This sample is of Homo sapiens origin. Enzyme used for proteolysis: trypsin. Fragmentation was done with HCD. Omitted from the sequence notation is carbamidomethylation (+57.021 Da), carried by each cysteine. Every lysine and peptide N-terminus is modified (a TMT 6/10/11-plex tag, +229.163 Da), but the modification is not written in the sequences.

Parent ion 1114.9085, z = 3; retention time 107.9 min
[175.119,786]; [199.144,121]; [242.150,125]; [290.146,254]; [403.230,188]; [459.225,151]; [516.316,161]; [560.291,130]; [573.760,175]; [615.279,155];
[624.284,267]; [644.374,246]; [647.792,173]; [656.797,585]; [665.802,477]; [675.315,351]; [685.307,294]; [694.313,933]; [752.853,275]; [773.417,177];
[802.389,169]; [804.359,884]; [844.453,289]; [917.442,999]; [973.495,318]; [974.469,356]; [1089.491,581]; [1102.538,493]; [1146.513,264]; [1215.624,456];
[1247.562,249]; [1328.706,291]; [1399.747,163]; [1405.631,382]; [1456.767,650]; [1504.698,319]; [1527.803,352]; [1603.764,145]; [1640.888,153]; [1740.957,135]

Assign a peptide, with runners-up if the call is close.
SQDDEIGDGTTGVVVLAGALLEEAEQLLDR
How sure: firm
Close rivals: none in contention

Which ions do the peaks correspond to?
[(175.119, "y1"), (199.144, "internal VV"), (242.150, "internal QL"), (290.146, "y2"), (403.230, "y3"), (516.316, "y4"), (560.291, "b3"), (644.374, "y5"), (675.315, "b4"), (773.417, "y6"), (804.359, "b5"), (844.453, "y7"), (917.442, "b6"), (973.495, "y8"), (974.469, "b7"), (1089.491, "b8"), (1102.538, "y9"), (1146.513, "b9"), (1215.624, "y10"), (1247.562, "b10"), (1328.706, "y11"), (1399.747, "y12"), (1405.631, "b12"), (1456.767, "y13"), (1504.698, "b13"), (1527.803, "y14"), (1603.764, "b14"), (1640.888, "y15")]

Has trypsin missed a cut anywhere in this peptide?
Count: 0.